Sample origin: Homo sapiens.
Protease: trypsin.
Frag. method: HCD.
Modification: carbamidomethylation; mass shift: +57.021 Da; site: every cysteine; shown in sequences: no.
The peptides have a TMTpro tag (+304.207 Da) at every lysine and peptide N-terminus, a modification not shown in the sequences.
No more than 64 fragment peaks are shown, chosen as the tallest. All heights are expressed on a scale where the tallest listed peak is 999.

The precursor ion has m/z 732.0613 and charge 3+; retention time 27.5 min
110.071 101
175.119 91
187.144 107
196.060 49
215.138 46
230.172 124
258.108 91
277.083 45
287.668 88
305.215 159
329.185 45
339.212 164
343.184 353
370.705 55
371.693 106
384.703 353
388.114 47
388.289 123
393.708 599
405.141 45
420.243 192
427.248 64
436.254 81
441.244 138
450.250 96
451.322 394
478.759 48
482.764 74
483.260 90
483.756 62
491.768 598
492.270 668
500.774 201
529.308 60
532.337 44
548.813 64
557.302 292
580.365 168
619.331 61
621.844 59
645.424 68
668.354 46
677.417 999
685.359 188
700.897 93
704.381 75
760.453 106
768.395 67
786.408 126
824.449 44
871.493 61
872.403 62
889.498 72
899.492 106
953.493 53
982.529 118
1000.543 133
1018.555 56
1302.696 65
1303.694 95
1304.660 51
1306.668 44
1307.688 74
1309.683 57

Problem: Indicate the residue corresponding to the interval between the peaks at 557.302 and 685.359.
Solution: The match is glutamine (Q): gap 128.057, residue mass 128.059.

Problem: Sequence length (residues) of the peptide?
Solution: Peptide length = 13 residues.

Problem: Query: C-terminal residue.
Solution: The residue is lysine (K).

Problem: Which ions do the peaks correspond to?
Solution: 451.322 y1, 580.365 y2, 677.417 y3, 339.212 y3(2+), 824.449 y4, 953.493 y5, 420.243 b1, 557.302 b2, 685.359 b3, 343.184 b3(2+), 786.408 b4, 393.708 b4(2+), 899.492 b5, 450.250 b5(2+), 1000.543 b6, 500.774 b6(2+), 760.453 y4-CH4SO, 889.498 y5-CH4SO, 768.395 b4-H2O, 384.703 b4-H2O(2+), 441.244 b5-H2O(2+), 982.529 b6-H2O, 491.768 b6-H2O(2+), 529.308 a2, 871.493 a5, 187.144 int(TI-CO), 215.138 int(TI), 258.108 int(QE), 110.071 imm(H), 305.215 whole tag, 492.270 b6-H2O(2+) 13C

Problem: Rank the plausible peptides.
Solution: DHQTITIQEM(+15.99)PEK
Est. probability: 0.99

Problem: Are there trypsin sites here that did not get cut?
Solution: Count: 0.

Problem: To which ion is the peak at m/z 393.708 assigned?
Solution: m/z 393.708, ion b4(2+), the first 4 residues (DHQT), charge 2+.

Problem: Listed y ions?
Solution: y1, y2, y3, y4 and y5.

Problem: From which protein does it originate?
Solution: DNA replication licensing factor MCM3 (MCM3, P25205), residues 195 to 207.